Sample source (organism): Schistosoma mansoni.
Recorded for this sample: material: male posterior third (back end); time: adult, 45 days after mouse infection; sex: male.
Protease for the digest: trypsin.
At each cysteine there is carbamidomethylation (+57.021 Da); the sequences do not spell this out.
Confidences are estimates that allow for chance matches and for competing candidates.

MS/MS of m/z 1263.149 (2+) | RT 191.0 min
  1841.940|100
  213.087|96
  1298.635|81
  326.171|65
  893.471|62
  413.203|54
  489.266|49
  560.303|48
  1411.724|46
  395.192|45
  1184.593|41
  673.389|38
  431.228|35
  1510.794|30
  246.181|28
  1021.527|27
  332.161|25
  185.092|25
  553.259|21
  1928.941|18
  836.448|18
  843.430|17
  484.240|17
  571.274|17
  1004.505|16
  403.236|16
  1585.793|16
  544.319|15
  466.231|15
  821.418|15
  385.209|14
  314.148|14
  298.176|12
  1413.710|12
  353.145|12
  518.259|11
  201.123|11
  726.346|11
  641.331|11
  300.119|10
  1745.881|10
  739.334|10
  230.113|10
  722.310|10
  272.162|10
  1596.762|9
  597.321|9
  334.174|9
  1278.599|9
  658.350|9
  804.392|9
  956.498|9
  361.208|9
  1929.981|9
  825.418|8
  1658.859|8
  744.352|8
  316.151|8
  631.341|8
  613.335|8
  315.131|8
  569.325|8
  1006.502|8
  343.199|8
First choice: SAIPDLSPSFVINYQGYLAGADVK [confident, 99%]
Modifications: none; Backbone bonds with an ion: 16 of 23; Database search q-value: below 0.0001; Source protein: Voltage-dependent anion-selective channel protein 1 (G4VN15); Observed mass: 2524.283 Da
Fragment annotation: 246.181 is y2, 361.208 is y3, 489.266 is y5, 560.303 is y6, 673.389 is y7, 836.448 is y8, 893.471 is y9, 1021.527 is y10, 1184.593 is y11, 1298.635 is y12, 1411.724 is y13, 1510.794 is y14, 1841.940 is y17, 272.162 is b3, 484.240 is b5, 597.321 is b6, 343.199 is y3-H2O, 1004.505 is y10-NH3, 466.231 is b5-H2O, 569.325 is a6, 185.092 is int. SP, 201.123 is int. LS, 213.087 is int. PD, 298.176 is int. LSP, 314.148 is int. PSF-H2O, 315.131 is int. AGAD, 316.151 is int. DLS, 326.171 is int. IPD, 332.161 is int. PSF, 334.174 is int. SFV, 385.209 is int. LSPS, 413.203 is int. PDLS, 431.228 is int. PSFV